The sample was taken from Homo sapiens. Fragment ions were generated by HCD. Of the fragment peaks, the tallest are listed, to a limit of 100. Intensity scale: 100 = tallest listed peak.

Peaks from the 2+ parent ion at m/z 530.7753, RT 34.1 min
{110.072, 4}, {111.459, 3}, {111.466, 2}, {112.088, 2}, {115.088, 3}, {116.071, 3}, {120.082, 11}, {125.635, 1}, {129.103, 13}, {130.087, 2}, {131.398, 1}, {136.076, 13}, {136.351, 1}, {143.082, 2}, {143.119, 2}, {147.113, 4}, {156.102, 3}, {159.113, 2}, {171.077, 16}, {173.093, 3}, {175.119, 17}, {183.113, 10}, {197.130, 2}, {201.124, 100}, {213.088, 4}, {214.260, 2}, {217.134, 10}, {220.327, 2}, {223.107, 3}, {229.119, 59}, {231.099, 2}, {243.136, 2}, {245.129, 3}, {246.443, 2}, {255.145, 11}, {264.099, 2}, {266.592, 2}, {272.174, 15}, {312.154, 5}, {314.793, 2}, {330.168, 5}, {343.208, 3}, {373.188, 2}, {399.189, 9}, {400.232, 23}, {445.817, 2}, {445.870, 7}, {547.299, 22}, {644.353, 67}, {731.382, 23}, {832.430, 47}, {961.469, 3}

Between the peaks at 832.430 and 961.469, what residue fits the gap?
Observed 129.039, residue mass 129.043, matched to glutamate (E).

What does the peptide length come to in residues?
Its length is 10 residues.

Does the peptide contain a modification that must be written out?
No, nothing to report.

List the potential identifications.
1. VETSPFGAPR, 99%

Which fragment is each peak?
201.124 [a2], 644.353 [y6], 229.119 [b2], 832.430 [y8], 400.232 [y4], 731.382 [y7], 547.299 [y5], 175.119 [y1], 272.174 [y2], 120.082 [imm(F)], 255.145 [y2-17], 217.134 [internal PF-28], 399.189 [b4-18], 330.168 [b3], 312.154 [b3-18], 213.088 [internal ET-18], 961.469 [y9], 343.208 [y3], 245.129 [internal PF], 373.188 [internal PFGA], 112.088 [imm(R-17)], 231.099 [internal ET]